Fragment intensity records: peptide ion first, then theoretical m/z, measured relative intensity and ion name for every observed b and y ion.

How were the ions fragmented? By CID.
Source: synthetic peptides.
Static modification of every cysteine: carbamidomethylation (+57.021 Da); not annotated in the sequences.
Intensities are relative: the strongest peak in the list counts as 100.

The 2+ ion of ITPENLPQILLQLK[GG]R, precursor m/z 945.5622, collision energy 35
838.496 = 100 (y13++)
1222.763 = 57 (y9+)
658.399 = 9 (y4+)
884.568 = 9 (y6+)
771.484 = 8 (y5+)
668.361 = 6 (b6+)
889.020 = 6 (y14++)
530.341 = 4 (y3+)
1335.847 = 4 (y10+)
997.652 = 3 (y7+)
417.257 = 2 (y2+)
555.277 = 2 (b5+)
611.885 = 2 (y9++)
725.449 = 2 (y11++)
893.473 = 2 (b8+)
1006.557 = 2 (b9+)
1119.641 = 2 (b10+)
1232.725 = 2 (b11+)
1449.890 = 2 (y11+)
1125.710 = 1 (y8+)
1360.783 = 1 (b12+)
1473.868 = 1 (b13+)
1675.985 = 1 (y13+)
1716.005 = 1 (b14+)

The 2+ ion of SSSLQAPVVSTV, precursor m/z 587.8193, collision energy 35
956.505 = 100 (b10+)
770.404 = 76 (b8+)
219.134 = 66 (y2+)
405.234 = 39 (y4+)
574.283 = 6 (b6+)
601.356 = 6 (y6+)
375.187 = 5 (b4+)
503.246 = 5 (b5+)
800.451 = 5 (y8+)
1057.552 = 4 (b11+)
504.303 = 3 (y5+)
869.473 = 3 (b9+)
672.393 = 2 (y7+)
913.535 = 2 (y9+)
262.103 = 1 (b3+)
306.166 = 1 (y3+)
671.336 = 1 (b7+)

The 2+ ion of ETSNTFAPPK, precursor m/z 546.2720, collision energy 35
341.218 = 100 (y3+)
412.255 = 15 (y4+)
559.324 = 11 (y5+)
751.326 = 9 (b7+)
861.446 = 6 (y8+)
660.372 = 5 (y6+)
244.166 = 3 (y2+)
431.227 = 2 (y8++)
231.098 = 1 (b2+)
680.289 = 1 (b6+)
774.414 = 1 (y7+)

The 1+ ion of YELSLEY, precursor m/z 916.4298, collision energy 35
735.356 = 100 (b6+)
606.313 = 36 (b5+)
406.197 = 23 (b3+)
293.113 = 17 (b2+)
493.229 = 17 (b4+)
624.324 = 16 (y5+)
511.240 = 9 (y4+)
424.208 = 4 (y3+)
311.124 = 3 (y2+)
753.367 = 2 (y6+)

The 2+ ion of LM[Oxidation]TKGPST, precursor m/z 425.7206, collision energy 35
590.314 = 100 (y6+)
261.127 = 32 (b2+)
366.191 = 16 (b7++)
737.350 = 14 (y7+)
369.179 = 10 (y7++)
731.376 = 10 (b7+)
489.267 = 8 (y5+)
322.675 = 6 (b6++)
362.174 = 6 (b3+)
361.172 = 4 (y4+)
490.269 = 4 (b4+)
547.291 = 4 (b5+)

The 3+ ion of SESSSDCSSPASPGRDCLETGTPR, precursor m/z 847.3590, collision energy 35
679.828 = 100 (y12++)
807.389 = 81 (y15++)
1162.498 = 44 (y22++)
723.344 = 41 (y13++)
974.436 = 27 (y18++)
1075.465 = 27 (y20++)
894.421 = 25 (y17++)
1031.949 = 25 (y19++)
1118.981 = 20 (y21++)
1182.422 = 14 (b12+)
933.446 = 13 (y8+)
746.802 = 8 (b15++)
804.316 = 8 (b16++)
1095.390 = 8 (b11+)
927.300 = 7 (b9+)
1048.473 = 7 (y9+)
1183.479 = 7 (b23++)
531.289 = 5 (y5+)
773.415 = 5 (y7+)
1005.394 = 4 (b19++)
593.205 = 3 (b6+)
631.301 = 3 (y11++)
660.331 = 3 (y6+)
758.862 = 3 (y14++)
602.791 = 2 (y10++)
753.236 = 2 (b7+)
884.331 = 2 (b17++)
940.873 = 2 (b18++)
1024.352 = 2 (b10+)
1084.429 = 2 (b21++)
1134.953 = 2 (b22++)
304.114 = 1 (b3+)
373.219 = 1 (y3+)
430.241 = 1 (y4+)

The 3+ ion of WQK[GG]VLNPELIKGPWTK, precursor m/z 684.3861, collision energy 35
869.007 = 100 (y14++)
747.938 = 89 (y13++)
584.840 = 66 (y10++)
588.314 = 45 (y5+)
641.861 = 40 (y11++)
698.403 = 27 (y12++)
716.409 = 23 (y6+)
557.283 = 20 (b3+)
829.493 = 19 (y7+)
656.351 = 17 (b4+)
315.145 = 12 (b2+)
883.478 = 12 (b6+)
942.577 = 12 (y8+)
953.023 = 10 (b15++)
471.792 = 9 (y8++)
769.436 = 9 (b5+)
1168.672 = 9 (y10+)
611.833 = 8 (b9++)
531.293 = 7 (y4+)
668.375 = 7 (b10++)
555.291 = 6 (b8++)
760.933 = 5 (b12++)
933.036 = 5 (y15++)
902.499 = 4 (b14++)
1222.658 = 4 (b9+)
1335.742 = 4 (b10+)
358.708 = 3 (y6++)
442.243 = 3 (b6++)
1282.715 = 3 (y11+)
248.160 = 2 (y2+)
385.221 = 2 (b5++)
415.250 = 2 (y7++)
536.313 = 2 (y9++)
732.422 = 2 (b11++)
809.459 = 2 (b13++)
1071.620 = 2 (y9+)
1109.574 = 2 (b8+)
434.240 = 1 (y3+)
1395.799 = 1 (y12+)

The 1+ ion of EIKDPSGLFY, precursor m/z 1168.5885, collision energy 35
683.340 = 100 (y6+)
987.515 = 95 (b9+)
926.462 = 51 (y8+)
840.446 = 39 (b8+)
798.367 = 32 (y7+)
1039.546 = 28 (y9+)
727.362 = 9 (b7+)
442.234 = 6 (y3+)
486.256 = 6 (b4+)
670.341 = 4 (b6+)
586.287 = 2 (y5+)

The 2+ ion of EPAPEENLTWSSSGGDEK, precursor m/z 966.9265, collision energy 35
818.360 = 100 (y15++)
766.321 = 74 (y8+)
1053.448 = 61 (y10+)
952.401 = 43 (y9+)
1280.575 = 26 (y12+)
679.289 = 25 (y7+)
853.879 = 23 (y16++)
1409.618 = 17 (y13+)
1166.532 = 16 (y11+)
592.257 = 15 (y6+)
505.225 = 9 (y5+)
767.321 = 9 (b7+)
1635.713 = 9 (y15+)
1167.532 = 6 (b10+)
902.405 = 5 (y17++)
1657.698 = 5 (b16+)
583.770 = 4 (y11++)
448.204 = 3 (y4+)
298.140 = 2 (b3+)
391.182 = 2 (y3+)
276.155 = 1 (y2+)
880.405 = 1 (b8+)
1538.661 = 1 (y14+)
1706.750 = 1 (y16+)